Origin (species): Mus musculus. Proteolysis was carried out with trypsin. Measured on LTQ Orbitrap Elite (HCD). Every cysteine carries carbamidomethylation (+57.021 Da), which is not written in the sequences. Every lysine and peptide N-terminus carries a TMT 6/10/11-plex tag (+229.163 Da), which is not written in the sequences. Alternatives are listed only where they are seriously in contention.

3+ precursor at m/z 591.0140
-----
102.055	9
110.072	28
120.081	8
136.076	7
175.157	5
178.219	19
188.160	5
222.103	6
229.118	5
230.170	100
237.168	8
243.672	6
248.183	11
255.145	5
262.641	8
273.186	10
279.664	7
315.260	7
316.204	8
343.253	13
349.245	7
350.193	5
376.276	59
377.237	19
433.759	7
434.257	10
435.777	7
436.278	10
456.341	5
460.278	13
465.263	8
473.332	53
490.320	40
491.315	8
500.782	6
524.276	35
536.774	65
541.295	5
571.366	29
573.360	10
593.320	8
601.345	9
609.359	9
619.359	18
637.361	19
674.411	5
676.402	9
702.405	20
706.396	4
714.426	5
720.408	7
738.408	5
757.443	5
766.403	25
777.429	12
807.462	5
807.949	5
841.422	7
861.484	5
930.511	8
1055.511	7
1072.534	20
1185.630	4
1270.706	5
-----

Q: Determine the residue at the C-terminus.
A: That is lysine (K).

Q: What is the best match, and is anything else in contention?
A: GRDWNVDLIPK
Conf.: 99%

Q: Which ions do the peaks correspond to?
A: {"230.170": "cleaved tag", "237.168": "y(2)(2+)", "279.664": "b(3)(2+)", "376.276": "y(1)", "473.332": "y(2)", "536.774": "b(7)(2+)", "541.295": "b(3)-NH3", "593.320": "b(8)(2+)", "841.422": "b(5)-NH3", "1055.511": "b(7)-NH3", "1072.534": "b(7)", "1185.630": "b(8)"}
Probable second peptide in the scan: FM(+15.99)IELDGTENK, charge 3, m/z 590.98; its peaks: y(2) 490.320, b(2) 524.276, y(3) 619.359, b(3) 637.361, y(4) 720.408, b(4) 766.403, y(5) 777.429